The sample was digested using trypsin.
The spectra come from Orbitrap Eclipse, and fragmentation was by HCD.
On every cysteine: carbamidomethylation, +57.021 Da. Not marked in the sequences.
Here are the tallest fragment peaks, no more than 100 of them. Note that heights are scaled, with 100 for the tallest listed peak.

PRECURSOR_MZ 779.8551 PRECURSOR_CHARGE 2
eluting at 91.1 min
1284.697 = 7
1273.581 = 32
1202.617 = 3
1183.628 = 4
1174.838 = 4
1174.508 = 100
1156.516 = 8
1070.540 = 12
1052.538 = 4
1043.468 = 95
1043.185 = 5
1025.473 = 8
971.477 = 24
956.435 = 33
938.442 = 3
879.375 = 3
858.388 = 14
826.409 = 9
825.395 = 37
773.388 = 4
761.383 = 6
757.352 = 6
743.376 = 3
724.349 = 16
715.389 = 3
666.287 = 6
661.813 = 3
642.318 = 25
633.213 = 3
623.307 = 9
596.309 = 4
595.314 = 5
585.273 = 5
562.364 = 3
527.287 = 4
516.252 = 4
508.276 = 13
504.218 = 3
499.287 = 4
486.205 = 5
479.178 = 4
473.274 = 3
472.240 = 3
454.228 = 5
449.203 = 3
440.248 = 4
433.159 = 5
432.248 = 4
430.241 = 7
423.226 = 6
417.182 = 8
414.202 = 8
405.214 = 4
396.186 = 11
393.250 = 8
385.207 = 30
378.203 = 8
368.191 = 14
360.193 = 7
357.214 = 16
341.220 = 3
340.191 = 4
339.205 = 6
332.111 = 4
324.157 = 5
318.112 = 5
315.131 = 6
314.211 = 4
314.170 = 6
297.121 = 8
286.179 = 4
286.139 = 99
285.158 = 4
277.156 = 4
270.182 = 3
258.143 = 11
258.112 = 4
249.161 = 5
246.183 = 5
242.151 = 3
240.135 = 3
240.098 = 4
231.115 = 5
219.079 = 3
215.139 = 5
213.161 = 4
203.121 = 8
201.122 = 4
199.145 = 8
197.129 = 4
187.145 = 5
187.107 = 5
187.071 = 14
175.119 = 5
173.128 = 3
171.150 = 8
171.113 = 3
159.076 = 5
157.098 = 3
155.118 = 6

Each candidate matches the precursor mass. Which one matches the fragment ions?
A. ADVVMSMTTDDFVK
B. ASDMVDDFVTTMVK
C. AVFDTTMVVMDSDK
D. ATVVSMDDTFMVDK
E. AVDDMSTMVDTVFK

Answer: A
b and y ions matched: 14 for A, 3 for B, 2 for C, 0 for D and 4 for E.

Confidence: 99%
Peak labels: 159.076 (a2+), 171.150 (internal VV-CO), 187.071 (b2+), 199.145 (internal VV), 203.121 (internal VM-CO), 219.079 (internal MS), 231.115 (internal VM), 246.183 (y2+), 258.143 (a3+), 286.139 (b3+), 314.170 (internal DVV), 332.111 (internal TDD), 357.214 (a4+), 385.207 (b4+), 393.250 (y3+), 433.159 (internal TTDD), 479.178 (internal TDDF), 508.276 (y4+), 516.252 (b5+), 585.273 (b6-H2O+), 623.307 (y5+), 724.349 (y6+), 825.395 (y7+), 956.435 (y8+), 1043.468 (y9+), 1174.508 (y10+), 1273.581 (y11+)